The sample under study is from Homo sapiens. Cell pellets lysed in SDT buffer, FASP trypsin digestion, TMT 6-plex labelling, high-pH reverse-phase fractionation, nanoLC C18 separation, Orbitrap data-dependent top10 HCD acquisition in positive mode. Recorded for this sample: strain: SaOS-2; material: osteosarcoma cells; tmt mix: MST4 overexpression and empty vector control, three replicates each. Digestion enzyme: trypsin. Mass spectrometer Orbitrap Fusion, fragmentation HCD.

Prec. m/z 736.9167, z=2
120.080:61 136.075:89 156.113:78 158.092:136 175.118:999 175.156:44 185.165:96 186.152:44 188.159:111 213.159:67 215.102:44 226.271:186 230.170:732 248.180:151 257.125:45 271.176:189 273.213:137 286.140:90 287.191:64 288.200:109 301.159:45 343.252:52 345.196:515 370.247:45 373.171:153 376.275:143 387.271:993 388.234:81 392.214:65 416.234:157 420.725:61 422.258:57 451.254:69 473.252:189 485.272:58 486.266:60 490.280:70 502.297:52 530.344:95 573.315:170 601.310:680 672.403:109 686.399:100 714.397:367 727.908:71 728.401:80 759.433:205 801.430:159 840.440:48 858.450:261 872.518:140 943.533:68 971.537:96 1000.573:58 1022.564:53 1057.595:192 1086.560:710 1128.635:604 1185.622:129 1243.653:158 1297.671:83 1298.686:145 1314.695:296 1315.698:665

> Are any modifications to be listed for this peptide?
Yes, specifically a TMT 6/10/11-plex tag on the N-terminus and deamidation on N9.

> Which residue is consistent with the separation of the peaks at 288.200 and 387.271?
Gap of 99.071 observed, consistent with residue mass 99.068 for valine (V).

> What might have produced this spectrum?
1. (tmt)-DAGQISGLN(deam)VLR [0.99]

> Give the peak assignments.
158.092 [y1-NH3] | 175.118 [y1] | 185.165 [int. VL-CO] | 213.159 [int. VL] | 215.102 [int. N(deam)V] | 230.170 [tag ion] | 257.125 [int. AGQ] | 271.176 [y2-NH3] | 286.140 [int. GLN(deam)] | 288.200 [y2] | 345.196 [b1] | 370.247 [y3-NH3] | 373.171 [int. SGLN(deam)] | 387.271 [y3] | 388.234 [a2] | 416.234 [b2] | 473.252 [b3] | 485.272 [y4-NH3] | 502.297 [y4] | 573.315 [a4] | 601.310 [b4] | 672.403 [y6] | 686.399 [a5] | 714.397 [b5] | 727.908 [precursor-H2O^2] | 728.401 [precursor-NH3^2] | 759.433 [y7] | 801.430 [b6] | 840.440 [b7-H2O] | 858.450 [b7] | 872.518 [y8] | 943.533 [a8] | 971.537 [b8] | 1000.573 [y9] | 1057.595 [y10] | 1086.560 [b9] | 1128.635 [y11] | 1185.622 [b10]

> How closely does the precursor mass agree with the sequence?
Error in ppm: -0.6 (calculated m/z 736.9172).

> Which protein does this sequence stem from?
Stress-70 protein, mitochondrial (HSPA9, P38646), residues 207 to 218.

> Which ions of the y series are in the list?
y1, y2, y3, y4, y6, y7, y8, y9, y10 and y11.

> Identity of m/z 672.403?
The identity of the m/z 672.403 peak is y6: the last 6 residues (GLNVLR), charge 1+.